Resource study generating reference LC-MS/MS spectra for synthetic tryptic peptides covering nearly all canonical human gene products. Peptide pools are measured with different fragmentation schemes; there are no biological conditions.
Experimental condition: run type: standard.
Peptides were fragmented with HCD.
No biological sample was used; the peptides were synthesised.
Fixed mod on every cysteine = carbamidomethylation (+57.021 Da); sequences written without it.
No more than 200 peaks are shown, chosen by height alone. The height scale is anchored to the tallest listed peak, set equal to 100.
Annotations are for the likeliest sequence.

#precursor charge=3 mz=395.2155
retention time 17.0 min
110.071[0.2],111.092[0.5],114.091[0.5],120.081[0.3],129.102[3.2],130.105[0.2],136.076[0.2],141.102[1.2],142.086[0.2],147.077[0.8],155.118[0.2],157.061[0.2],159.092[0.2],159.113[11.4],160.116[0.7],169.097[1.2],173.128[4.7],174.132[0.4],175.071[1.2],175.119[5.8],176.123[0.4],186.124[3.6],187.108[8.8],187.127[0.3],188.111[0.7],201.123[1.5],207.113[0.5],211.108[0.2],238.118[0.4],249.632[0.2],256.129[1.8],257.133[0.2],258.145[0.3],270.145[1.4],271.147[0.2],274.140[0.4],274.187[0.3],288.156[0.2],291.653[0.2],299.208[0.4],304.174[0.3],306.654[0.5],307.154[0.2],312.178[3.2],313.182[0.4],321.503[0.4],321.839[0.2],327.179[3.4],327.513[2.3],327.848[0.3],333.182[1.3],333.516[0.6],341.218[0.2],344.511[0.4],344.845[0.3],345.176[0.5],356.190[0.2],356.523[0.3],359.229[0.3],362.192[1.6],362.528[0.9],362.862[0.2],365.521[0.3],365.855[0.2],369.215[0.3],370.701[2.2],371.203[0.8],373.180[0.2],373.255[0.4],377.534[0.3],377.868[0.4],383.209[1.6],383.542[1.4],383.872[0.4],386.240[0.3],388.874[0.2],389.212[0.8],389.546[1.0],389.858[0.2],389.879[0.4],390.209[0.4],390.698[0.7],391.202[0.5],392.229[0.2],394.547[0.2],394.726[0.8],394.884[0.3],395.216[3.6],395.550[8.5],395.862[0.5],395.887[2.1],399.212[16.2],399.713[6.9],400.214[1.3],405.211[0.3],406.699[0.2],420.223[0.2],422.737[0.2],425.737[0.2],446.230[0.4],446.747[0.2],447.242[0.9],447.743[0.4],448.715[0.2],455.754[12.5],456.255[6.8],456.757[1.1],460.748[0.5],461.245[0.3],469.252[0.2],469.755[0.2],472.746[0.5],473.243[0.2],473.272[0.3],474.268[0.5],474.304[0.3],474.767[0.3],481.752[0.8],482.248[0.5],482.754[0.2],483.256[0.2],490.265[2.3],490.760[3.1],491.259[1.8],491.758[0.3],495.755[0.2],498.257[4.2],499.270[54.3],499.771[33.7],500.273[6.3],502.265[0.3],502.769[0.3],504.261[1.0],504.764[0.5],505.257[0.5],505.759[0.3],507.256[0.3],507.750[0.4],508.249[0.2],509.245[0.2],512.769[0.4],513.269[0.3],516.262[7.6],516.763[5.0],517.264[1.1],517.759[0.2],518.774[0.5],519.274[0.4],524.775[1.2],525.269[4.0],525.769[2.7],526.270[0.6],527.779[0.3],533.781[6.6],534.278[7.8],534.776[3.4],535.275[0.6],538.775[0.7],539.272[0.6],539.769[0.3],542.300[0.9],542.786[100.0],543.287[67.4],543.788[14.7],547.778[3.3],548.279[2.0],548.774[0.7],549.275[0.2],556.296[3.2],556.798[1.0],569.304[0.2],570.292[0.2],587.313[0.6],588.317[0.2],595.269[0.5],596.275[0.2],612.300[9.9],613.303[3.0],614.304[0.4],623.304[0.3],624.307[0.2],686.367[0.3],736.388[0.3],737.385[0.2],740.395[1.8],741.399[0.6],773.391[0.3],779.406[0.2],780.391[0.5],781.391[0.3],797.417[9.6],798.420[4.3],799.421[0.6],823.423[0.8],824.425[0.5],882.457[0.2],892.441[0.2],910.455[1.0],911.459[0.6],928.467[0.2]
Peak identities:
175.12 y1 +R
312.18 y2 +H
498.26 y3 +W
249.63 y3 2+
612.30 y4 +N
306.65 y4 2+
740.40 y5 +K
370.70 y5 2+
797.42 y6 +G
399.21 y6 2+
455.75 y7 2+ +L
499.27 y8 2+ +S
333.18 y8 3+
542.79 y9 2+ +S
362.19 y9 3+
187.11 b2 +VS
274.14 b3 +S
595.27 y4-NH3
780.39 y6-NH3
390.70 y6-NH3 2+
447.24 y7-NH3 2+
490.27 y8-H2O 2+
490.76 y8-NH3 2+
533.78 y9-H2O 2+
534.28 y9-NH3 2+
169.10 b2-H2O
256.13 b3-H2O
369.22 b4-H2O
159.11 a2
389.21 precursor-H2O 3+
395.22 precursor 3+
147.08 int SS-CO
157.06 int SS-H2O
173.13 int SL-CO
175.07 int SS
186.12 int GK
201.12 int SL
258.15 int SLG
270.15 int SSL-H2O
288.16 int SSL
299.21 int LGK
345.18 int SSLG
386.24 int SLGK
110.07 immonium H
159.09 immonium W
160.12 a2 iso1
174.13 int SL-CO iso1
176.12 y1 iso1
187.13 int GK iso1
188.11 b2 iso1
257.13 b3-H2O iso1
271.15 int SSL-H2O iso1
307.15 y4 2+ iso1
313.18 y2 iso1
333.52 y8 3+ iso1
362.53 y9 3+ iso1
362.86 y9 3+ iso2
371.20 y5 2+ iso1
389.55 precursor-H2O 3+ iso1
389.88 precursor-H2O 3+ iso2
391.20 y6-NH3 2+ iso1
399.71 y6 2+ iso1
400.21 y6 2+ iso2
447.74 y7-NH3 2+ iso1
456.26 y7 2+ iso1
456.76 y7 2+ iso2
491.26 y8-NH3 2+ iso1
491.76 y8-NH3 2+ iso2
499.77 y8 2+ iso1
500.27 y8 2+ iso2
534.78 y9-NH3 2+ iso1
535.28 y9-NH3 2+ iso2
543.29 y9 2+ iso1
543.79 y9 2+ iso2
596.28 y4-NH3 iso1
613.30 y4 iso1
614.30 y4 iso2
741.40 y5 iso1
781.39 y6-NH3 iso1
798.42 y6 iso1
799.42 y6 iso2
Peptide call: VSSLGKNWHR [almost certain]
Modified residues: none
Bonds covered: 9 of 9
Observed mass: 1182.625 Da
Residues the ladder does not order: none